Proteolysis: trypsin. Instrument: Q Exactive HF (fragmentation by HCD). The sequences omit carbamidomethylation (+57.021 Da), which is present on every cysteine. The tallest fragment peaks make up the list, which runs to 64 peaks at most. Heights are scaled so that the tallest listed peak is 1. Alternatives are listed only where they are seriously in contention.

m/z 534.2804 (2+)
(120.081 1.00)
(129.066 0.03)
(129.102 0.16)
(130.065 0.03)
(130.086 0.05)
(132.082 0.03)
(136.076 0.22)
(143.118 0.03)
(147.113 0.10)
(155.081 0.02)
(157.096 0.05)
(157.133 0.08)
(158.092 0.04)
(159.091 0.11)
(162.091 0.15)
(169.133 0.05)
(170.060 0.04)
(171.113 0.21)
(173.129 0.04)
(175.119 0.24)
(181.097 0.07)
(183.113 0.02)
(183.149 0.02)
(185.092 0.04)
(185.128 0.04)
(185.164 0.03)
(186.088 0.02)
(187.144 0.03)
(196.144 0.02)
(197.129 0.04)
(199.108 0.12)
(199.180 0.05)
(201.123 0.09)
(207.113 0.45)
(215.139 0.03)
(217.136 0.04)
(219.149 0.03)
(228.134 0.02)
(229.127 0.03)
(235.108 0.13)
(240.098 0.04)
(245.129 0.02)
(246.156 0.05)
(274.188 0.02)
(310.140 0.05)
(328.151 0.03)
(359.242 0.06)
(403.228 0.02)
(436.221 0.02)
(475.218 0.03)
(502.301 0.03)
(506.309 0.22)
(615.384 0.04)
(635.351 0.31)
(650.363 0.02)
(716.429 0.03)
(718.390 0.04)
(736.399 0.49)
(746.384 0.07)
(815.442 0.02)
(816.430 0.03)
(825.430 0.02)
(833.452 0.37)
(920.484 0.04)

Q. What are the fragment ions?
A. 120.081 Imm-F, 736.399 y6, 207.113 a2, 833.452 y7, 635.351 y5, 175.119 y1, 506.309 y4, 171.113 internal PT-CO, 235.108 b2, 199.108 internal PT, 157.133 internal LA-CO, 181.097 internal PT-H2O, 359.242 y3, 246.156 y2, 157.096 internal SP-CO, 310.140 internal PTE-H2O, 718.390 y6-H2O, 920.484 y8, 185.092 internal SP, 185.128 internal LA, 158.092 y1-NH3, 328.151 internal PTE, 475.218 internal PTEF, 816.430 y7-NH3, 229.127 y2-NH3, 815.442 y7-H2O

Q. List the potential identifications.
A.
1) FSPTEFLAR [firm]

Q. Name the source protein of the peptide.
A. Leucine rich pentatricopeptide repeat containing (LRPPRC, A0A8V0ZKH6), residues 209 to 217 (not unique: other genes encoding it, 1).

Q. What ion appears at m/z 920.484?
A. That's y8 at m/z 920.484, in other words the last 8 residues (SPTEFLAR), charge 1+.

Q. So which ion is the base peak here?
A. The peak at m/z 120.081 comes from Imm-F, that is, the immonium ion of phenylalanine.